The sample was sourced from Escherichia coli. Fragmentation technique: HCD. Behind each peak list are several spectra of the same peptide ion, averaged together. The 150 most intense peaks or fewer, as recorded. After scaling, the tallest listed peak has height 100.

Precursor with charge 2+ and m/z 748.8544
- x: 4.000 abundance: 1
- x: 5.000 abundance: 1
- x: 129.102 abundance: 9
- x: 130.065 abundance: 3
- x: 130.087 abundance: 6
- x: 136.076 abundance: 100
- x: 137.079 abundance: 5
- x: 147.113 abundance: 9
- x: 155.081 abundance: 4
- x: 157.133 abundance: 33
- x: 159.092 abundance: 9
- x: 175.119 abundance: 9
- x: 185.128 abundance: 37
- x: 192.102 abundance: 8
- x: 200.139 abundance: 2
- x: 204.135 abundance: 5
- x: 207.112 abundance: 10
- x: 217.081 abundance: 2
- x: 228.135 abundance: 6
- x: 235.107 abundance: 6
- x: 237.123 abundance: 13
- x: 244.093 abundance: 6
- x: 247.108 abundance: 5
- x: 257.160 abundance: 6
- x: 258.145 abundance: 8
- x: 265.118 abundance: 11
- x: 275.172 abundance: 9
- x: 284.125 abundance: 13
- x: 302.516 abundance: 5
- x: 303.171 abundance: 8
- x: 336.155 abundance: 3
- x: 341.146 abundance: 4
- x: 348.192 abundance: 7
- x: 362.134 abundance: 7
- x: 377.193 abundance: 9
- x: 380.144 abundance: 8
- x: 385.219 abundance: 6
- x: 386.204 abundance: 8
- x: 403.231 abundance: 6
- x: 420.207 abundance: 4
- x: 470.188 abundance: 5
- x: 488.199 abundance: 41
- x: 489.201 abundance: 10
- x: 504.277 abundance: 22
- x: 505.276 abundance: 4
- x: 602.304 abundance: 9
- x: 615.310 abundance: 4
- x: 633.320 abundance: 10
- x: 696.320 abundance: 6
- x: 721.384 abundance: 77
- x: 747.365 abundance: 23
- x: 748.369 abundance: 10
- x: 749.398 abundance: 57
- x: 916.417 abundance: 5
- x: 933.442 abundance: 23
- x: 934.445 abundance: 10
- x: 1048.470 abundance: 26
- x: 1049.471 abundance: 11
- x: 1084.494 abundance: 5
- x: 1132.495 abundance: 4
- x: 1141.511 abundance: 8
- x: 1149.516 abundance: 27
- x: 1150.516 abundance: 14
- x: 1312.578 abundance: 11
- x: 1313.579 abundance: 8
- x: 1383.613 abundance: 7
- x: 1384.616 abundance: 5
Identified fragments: y1 at 147.113, y2 at 275.172, y3 at 403.231, y4 at 504.277, y5 at 633.320, y7 at 933.442, y8 at 1048.470, y9 at 1149.516, y10 at 1312.578, y11 at 1383.613, b2 at 185.128, b3 at 348.192, y1-H2O at 129.102, y1-NH3 at 130.087, y2-H2O at 257.160, y2-NH3 at 258.145, y3-H2O at 385.219, y3-NH3 at 386.204, y5-H2O at 615.310, y7-NH3 at 916.417, y9-NH3 at 1132.495, a2 at 157.133, AY-CO internal at 207.112, TD internal at 217.081, AY internal at 235.107, YT-CO internal at 237.123, NE internal at 244.093, YT-H2O internal at 247.108, YT internal at 265.118, AYT internal at 336.155, YTD-H2O internal at 362.134, YTD internal at 380.144, imm Y at 136.076, imm W at 159.092, imm Y iso1 at 137.079, y4 iso1 at 505.276, y7 iso1 at 934.445, y8 iso1 at 1049.471, y9 iso1 at 1150.516, y10 iso1 at 1313.579, y11 iso1 at 1384.616
ID: IAYTDWNETQQK
Match probability: 99%
PTMs: none
Bond coverage: 10 of 11
Protein match: Glycerophosphodiester phosphodiesterase, periplasmic (glpQ, P09394)
Residues: 236-247
Taxon: Escherichia coli